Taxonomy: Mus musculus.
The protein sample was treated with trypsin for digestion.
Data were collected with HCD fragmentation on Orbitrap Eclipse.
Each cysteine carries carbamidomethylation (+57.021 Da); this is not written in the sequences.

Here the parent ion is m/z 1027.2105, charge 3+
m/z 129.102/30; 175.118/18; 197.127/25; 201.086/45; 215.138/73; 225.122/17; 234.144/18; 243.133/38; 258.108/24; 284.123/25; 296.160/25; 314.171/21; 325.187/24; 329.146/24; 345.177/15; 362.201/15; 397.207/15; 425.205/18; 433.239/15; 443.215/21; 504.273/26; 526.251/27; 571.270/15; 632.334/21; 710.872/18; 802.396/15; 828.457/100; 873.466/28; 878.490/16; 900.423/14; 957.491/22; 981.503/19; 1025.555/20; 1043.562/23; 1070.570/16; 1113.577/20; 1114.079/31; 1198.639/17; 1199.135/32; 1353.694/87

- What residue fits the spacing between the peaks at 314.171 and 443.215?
  The gap equals 129.044 and corresponds to glutamate (E), which has a residue mass of 129.043.

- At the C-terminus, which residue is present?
  Lysine, written K.

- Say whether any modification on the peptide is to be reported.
  Nope.

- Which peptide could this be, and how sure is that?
  ELAEQLGLSTGEKEKLPGELEPVQAAQSK
ID confidence: 0.99

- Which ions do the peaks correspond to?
  129.102 y1-H2O, 197.127 PV internal, 201.086 AE internal, 215.138 a2, 225.122 b2-H2O, 234.144 y2, 243.133 b2, 258.108 EQ internal, 284.123 PGE internal, 296.160 b3-H2O, 314.171 b3, 325.187 PVQ internal, 329.146 AEQ internal, 345.177 y3-NH3, 362.201 y3, 397.207 LPGE internal, 425.205 b4-H2O, 433.239 y4, 443.215 b4, 504.273 y5, 526.251 PGELE internal, 571.270 b5, 632.334 y6, 828.457 y8, 957.491 y9, 1070.570 y10, 1113.577 y21^2+, 1114.079 y21^2+ iso1, 1198.639 y23^2+, 1199.135 y23^2+ iso1, 1353.694 y13

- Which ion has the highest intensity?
  What appears at m/z 828.457 is y8, namely the last 8 residues (PVQAAQSK), charge 1+.

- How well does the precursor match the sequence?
  The theoretical m/z is 1027.2101, which gives an error of +0.4 ppm.

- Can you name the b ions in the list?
  b2, b3, b4 and b5.